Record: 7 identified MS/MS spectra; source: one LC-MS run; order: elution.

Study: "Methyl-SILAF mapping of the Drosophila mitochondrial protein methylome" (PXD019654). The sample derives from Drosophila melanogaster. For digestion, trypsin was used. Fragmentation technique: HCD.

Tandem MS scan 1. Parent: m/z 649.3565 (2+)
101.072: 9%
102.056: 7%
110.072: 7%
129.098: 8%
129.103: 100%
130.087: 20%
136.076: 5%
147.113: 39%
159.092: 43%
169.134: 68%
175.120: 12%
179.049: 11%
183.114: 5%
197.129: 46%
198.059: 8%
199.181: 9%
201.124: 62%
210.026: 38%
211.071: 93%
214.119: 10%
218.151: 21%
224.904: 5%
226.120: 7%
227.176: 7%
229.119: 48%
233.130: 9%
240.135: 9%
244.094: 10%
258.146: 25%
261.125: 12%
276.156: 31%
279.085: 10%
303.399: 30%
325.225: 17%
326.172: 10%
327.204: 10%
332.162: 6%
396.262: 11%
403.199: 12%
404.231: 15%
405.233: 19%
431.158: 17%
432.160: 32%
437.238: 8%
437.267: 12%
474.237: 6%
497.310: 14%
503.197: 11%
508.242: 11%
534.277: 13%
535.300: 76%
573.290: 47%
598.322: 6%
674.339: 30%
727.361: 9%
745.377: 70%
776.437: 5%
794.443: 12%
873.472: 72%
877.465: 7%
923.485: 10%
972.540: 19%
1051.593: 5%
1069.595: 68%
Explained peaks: y1 +K = 147.113, y2 +E = 276.156, y5 +PAE = 573.290, y6 +T = 674.339, y7 +A = 745.377, y8 +K = 873.472, y8^2+ = 437.238, y9 +V = 972.540, y10 +P = 1069.595, y10^2+ = 535.300, b2 +VE = 229.119, b3 +P = 326.172, y1-H2O = 129.103, y1-NH3 = 130.087, y2-H2O = 258.146, y7-H2O = 727.361, y10-H2O = 1051.593, a2 = 201.124, internal-PV-CO = 169.134, internal-PV = 197.129, internal-PVK = 325.225, internal-PVKA = 396.262, internal-PVKAT = 497.310, imm E = 102.056
Hits:
* VEPVKATPAEEK: 0.99

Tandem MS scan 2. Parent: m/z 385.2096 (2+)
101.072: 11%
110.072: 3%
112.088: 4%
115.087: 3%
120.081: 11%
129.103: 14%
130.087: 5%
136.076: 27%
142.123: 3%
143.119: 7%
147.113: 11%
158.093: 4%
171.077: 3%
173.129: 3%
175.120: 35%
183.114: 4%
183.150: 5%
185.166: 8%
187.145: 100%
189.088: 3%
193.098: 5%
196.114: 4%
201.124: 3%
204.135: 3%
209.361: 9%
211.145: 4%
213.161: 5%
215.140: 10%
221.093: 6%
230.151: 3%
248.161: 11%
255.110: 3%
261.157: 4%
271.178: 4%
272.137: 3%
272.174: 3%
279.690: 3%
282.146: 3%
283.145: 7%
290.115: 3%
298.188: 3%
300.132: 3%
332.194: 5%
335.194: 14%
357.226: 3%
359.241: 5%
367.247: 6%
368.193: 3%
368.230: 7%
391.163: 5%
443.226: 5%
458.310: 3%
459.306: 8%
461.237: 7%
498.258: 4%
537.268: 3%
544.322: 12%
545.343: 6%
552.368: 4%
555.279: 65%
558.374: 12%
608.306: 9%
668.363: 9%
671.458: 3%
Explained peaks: y1 +K = 147.113, y2 +T = 248.161, y3 +S = 335.194, y4 +Y = 498.258, y5 +G = 555.279, y6 +L = 668.363, b2 +TL = 215.140, y1-H2O = 129.103, y1-NH3 = 130.087, y2-H2O = 230.151, y5-H2O = 537.268, a2 = 187.145, internal-ST-H2O = 171.077, internal-ST = 189.088, internal-GY-CO = 193.098, internal-GY = 221.093, imm Y = 136.076
Hits:
* TLGYSTK: 0.99
Apparently also in the isolation window: YFEAGGK (2+, m/z 386.19): y2 = 204.135, y3 = 261.157, y4 = 332.194, y5 = 461.237, y6 = 608.306

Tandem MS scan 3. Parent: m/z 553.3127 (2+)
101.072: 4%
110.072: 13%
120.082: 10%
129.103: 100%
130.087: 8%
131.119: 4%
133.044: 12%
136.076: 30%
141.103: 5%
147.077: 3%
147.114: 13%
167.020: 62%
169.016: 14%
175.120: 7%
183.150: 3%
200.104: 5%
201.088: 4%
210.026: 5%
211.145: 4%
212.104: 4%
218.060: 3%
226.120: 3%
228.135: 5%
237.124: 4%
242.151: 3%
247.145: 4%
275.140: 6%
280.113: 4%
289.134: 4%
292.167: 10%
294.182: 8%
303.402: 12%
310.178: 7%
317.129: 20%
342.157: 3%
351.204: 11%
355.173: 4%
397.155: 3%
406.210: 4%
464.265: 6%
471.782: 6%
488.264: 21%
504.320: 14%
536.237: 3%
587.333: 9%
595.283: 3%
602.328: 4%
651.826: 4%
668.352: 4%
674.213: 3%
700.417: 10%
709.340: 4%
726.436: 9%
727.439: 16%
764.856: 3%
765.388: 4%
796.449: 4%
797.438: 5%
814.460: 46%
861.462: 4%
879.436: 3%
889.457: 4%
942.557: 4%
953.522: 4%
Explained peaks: y1 +K = 147.114, y2 +F = 294.182, y3 +G = 351.204, y4 +H = 488.264, y5 +V = 587.333, y6 +L = 700.417, y7 +N = 814.460, y8 +K = 942.557, y8^2+ = 471.782, b2 +YK = 292.167, b3 +N = 406.210, y1-H2O = 129.103, y1-NH3 = 130.087, y7-NH3 = 797.438, b2-NH3 = 275.140, internal-HGF = 342.157, internal-NLVH = 464.265, imm H = 110.072, imm F = 120.082, imm Y = 136.076
Hits:
* YKNLVHGFK: 0.99

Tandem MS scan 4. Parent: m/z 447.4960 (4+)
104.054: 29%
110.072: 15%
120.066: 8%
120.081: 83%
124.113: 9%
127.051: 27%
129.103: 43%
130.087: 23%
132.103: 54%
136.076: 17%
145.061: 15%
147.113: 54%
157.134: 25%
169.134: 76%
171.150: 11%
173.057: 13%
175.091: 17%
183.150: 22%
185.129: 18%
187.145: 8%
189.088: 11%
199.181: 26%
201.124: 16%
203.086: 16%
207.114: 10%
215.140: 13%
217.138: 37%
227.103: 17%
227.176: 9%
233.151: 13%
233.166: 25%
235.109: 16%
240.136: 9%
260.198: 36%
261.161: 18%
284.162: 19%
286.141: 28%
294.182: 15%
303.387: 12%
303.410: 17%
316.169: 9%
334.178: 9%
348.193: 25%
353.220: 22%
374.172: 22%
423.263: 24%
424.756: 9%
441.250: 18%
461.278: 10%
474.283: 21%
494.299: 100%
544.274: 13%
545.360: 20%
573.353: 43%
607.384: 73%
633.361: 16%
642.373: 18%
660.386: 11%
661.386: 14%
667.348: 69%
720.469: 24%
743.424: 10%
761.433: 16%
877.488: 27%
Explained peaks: y1 +K = 147.113, y2 +F = 294.182, y3 +F = 441.250, y5 +PE = 667.348, y5^2+ = 334.178, y7 +PI = 877.488, b3 +LMA = 316.169, y1-H2O = 129.103, y1-NH3 = 130.087, a2 = 217.138, internal-PEF = 374.172, imm M = 104.054, imm H = 110.072, imm F = 120.081
Hits:
* LMALEHSKPIPEFFK: 0.90

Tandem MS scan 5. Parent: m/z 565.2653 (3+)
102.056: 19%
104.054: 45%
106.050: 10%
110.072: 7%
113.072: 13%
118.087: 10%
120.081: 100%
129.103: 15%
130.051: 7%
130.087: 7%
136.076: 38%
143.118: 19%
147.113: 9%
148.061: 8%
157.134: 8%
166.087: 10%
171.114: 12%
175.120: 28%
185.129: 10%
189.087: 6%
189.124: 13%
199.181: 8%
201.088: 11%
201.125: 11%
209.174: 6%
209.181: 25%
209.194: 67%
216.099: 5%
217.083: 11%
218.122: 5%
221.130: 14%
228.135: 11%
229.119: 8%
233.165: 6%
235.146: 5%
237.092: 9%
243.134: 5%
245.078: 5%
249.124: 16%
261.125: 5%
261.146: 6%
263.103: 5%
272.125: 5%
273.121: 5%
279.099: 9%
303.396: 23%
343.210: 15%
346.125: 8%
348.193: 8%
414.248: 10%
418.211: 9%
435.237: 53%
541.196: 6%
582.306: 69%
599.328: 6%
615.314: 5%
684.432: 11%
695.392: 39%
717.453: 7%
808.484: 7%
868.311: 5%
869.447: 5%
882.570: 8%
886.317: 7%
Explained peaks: y1 +R = 175.120, y3 +PY = 435.237, y3^2+ = 218.122, y4 +F = 582.306, y5 +I = 695.392, b2 +YD = 279.099, b4 +FD = 541.196, b7 +SEE = 886.317, y3-NH3 = 418.211, b7-H2O = 868.311, internal-SE-CO = 189.087, internal-SE = 217.083, internal-EL = 243.134, internal-PY = 261.125, internal-DF = 263.103, internal-SEE = 346.125, imm E = 102.056, imm F = 120.081, imm Y = 136.076
Hits:
* YDFDSEELIFPYR: 0.99

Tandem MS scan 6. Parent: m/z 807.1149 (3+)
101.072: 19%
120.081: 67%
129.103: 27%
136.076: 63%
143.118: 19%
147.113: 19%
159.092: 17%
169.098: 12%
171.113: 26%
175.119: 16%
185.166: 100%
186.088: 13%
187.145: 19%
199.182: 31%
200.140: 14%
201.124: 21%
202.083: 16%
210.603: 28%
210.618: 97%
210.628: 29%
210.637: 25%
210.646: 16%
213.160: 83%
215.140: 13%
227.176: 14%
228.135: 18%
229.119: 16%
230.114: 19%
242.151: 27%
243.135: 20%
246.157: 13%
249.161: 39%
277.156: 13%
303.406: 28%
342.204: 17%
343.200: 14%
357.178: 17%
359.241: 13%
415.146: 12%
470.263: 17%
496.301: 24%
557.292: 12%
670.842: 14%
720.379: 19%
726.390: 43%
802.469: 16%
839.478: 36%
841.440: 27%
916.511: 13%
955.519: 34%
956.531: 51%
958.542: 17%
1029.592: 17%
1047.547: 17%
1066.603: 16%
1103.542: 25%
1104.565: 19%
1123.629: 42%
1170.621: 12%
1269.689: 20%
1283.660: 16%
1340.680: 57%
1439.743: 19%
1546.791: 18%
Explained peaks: y1 +R = 175.119, y2 +A = 246.157, y3 +L = 359.241, y4 +H = 496.301, y6 +TE = 726.390, y7 +L = 839.478, y10 +GGL = 1066.603, y11 +G = 1123.629, y12 +C(cam) = 1283.660, y13 +G = 1340.680, y13^2+ = 670.842, y14 +V = 1439.743, y14^2+ = 720.379, y16^2+ +LE = 841.440, y20^2+ = 1047.547, b2 +VL = 213.160, a2 = 185.166, internal-GGL = 228.135, internal-LEV = 342.204, internal-NILE = 470.263, imm Q = 101.072
Hits:
* VLLGQNILEVGC(cam)GGGLLTEHLAR: 0.99

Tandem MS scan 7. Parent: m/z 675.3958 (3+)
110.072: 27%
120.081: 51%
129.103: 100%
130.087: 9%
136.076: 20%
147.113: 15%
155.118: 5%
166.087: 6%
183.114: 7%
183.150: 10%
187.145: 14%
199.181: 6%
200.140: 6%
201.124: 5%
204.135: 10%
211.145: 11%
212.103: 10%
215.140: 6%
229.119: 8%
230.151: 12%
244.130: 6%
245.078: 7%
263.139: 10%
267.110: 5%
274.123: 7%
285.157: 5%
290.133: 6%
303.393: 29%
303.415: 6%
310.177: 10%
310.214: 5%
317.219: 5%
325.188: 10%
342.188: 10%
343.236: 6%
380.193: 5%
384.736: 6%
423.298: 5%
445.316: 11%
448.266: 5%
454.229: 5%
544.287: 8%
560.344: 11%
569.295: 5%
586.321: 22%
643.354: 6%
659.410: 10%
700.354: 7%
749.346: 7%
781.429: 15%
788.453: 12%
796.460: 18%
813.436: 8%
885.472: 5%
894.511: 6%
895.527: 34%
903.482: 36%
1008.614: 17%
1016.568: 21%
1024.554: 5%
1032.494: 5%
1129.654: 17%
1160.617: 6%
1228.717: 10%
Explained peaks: y1 +K = 147.113, y2 +G = 204.135, y3 +I = 317.219, y4 +K = 445.316, y5 +D = 560.344, y6 +V = 659.410, y7 +E = 788.453, y8 +D = 903.482, y9 +I = 1016.568, y10 +L = 1129.654, y11 +V = 1228.717, b2 +TK = 230.151, b3 +I = 343.236, b5 +EN = 586.321, b6^2+ +P = 342.188, b7 +L = 796.460, b8 +V = 895.527, b8^2+ = 448.266, b9 +L = 1008.614, y1-H2O = 129.103, y1-NH3 = 130.087, y8-H2O = 885.472, b5-NH3 = 569.295, b14-H2O^2+ = 781.429, internal-PLV = 310.214, internal-NPL = 325.188, internal-PLVL = 423.298, internal-IENP = 454.229
Hits:
* TKIENPLVLIDEVDKIGK: 0.99